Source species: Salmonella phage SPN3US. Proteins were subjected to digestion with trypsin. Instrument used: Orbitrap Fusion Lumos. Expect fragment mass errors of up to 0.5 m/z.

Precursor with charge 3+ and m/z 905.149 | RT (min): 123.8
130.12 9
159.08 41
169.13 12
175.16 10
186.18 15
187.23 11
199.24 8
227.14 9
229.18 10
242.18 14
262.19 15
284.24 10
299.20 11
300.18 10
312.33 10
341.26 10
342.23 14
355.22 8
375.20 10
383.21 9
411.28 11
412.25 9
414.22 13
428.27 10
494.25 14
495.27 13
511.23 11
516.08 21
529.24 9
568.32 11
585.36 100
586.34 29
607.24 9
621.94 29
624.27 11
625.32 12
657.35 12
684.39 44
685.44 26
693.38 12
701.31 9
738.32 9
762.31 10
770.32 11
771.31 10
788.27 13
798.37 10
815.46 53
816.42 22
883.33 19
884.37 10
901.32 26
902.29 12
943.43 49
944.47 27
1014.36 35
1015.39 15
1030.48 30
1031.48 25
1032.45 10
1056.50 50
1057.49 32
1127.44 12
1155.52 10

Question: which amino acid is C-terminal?
Arginine, symbol R.

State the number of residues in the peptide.
A total of 25 residues.

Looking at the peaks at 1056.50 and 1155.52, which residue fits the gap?
Here the gap is 99.02, a match for valine (V) with its residue mass of 99.07.

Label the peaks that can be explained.
175.16 y1, 262.19 y2, 375.20 y3, 585.36 y5, 684.39 y6, 815.46 y7, 943.43 y8, 1056.50 y9, 1155.52 y10, 414.22 b3, 529.24 b4, 701.31 b6, 788.27 b7, 901.32 b8, 1014.36 b9, 1127.44 b10, 621.94 b11++, 657.35 b12++, 798.37 y7-NH3, 511.23 b4-H2O, 770.32 b7-H2O, 883.33 b8-H2O, 568.32 y5-NH3 or b5-H2O, 685.44 y6 M+1, 816.42 y7 M+1, 884.37 b8-H2O M+1, 902.29 b8 M+1, 944.47 y8 M+1, 1057.49 y9 M+1

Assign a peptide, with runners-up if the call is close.
YIHDGDSIILDAGSTVLQMVPLLSR
Confidence: 0.99

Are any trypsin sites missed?
The peptide contains none.

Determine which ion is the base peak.
The ion observed at m/z 585.36 is y5. It represents the last 5 residues (PLLSR), charge 1+.

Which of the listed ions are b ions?
b3, b4, b6, b7, b8, b9, b10, b11 and b12.

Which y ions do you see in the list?
y1, y2, y3, y5, y6, y7, y8, y9 and y10.